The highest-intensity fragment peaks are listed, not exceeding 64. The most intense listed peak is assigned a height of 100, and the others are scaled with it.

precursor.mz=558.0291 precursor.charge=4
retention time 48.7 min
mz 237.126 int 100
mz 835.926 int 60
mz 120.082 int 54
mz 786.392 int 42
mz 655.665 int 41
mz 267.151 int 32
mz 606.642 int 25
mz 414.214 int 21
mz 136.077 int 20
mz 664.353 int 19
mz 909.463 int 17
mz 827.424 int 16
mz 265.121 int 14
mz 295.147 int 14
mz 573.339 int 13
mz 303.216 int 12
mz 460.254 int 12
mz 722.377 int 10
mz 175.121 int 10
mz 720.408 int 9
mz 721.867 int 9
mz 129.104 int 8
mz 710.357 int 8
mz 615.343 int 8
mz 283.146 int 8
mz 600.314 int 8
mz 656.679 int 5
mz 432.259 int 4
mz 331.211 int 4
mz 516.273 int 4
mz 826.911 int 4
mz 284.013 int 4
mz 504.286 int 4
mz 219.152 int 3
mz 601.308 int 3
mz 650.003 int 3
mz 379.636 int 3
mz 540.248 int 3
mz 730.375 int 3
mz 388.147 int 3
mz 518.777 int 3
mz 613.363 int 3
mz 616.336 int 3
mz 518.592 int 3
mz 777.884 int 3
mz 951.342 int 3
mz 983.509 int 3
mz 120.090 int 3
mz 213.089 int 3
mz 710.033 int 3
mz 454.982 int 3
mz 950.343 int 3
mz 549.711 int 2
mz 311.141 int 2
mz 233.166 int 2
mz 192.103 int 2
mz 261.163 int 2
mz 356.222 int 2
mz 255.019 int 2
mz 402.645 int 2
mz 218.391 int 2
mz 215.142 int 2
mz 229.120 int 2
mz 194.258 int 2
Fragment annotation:
imm F 120.082
imm Y 136.077
y1 175.121
int(VE) 229.120
a2 237.126
b2 265.121
int(FF-CO) 267.151
int(YF-CO) 283.146
int(FF) 295.147
y2 303.216
int(YF) 311.141
y3 432.259
y7++ 518.777
y8++ 600.314
y13+++ 606.642
y14+++ 655.665
y9++ 664.353
y10++ 721.867
y11-NH3++ 777.884
y11++ 786.392
y12-H2O++ 826.911
y12++ 835.926
y13++ 909.463
Candidate: TYFFVEDKYWRFDEKR
Confidence in the match: almost certain
Modified residues: none
Molecular formula: C107H145N25O28
Precursor error: +8.2 ppm
Bonds covered: 11 of 15
From protein: Stromelysin-1 (MMP3, P08254)
Location: 400-415
Taxon: Homo sapiens
Precursor neutral mass: 2228.087 Da
Stretches of unproven order: T1-Y2, W10-D13

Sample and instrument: The sample comes from Homo sapiens. The proteins were cleaved with trypsin. The fragments were produced by HCD.